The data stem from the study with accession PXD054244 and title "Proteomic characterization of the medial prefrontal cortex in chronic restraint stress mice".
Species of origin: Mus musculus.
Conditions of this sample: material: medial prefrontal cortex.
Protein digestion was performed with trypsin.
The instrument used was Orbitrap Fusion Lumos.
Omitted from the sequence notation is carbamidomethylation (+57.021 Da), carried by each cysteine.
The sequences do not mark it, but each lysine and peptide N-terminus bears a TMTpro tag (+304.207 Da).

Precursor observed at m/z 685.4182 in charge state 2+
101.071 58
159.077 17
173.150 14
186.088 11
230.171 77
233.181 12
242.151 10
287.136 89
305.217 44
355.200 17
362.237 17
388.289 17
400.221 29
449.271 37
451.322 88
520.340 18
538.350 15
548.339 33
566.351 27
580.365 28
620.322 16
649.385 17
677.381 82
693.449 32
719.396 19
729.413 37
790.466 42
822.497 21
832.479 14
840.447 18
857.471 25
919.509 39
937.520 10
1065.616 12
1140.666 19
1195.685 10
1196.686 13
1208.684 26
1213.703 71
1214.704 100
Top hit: GSVELEK, firm, 99%
Formula: C48[13C]14H106N10[15N]4O19
Share of listed intensity explained: 39%
Bonds covered: 6 of 6
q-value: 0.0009
Species: Mus musculus
Residues whose order the peaks leave open: none
Assigned peaks: 305.217 is whole tag; 362.237 is b1; 449.271 is b2; 451.322 is y1; 520.340 is a3; 548.339 is b3; 580.365 is y2; 649.385 is a4; 677.381 is b4; 693.449 is y3; 790.466 is b5; 822.497 is y4; 919.509 is b6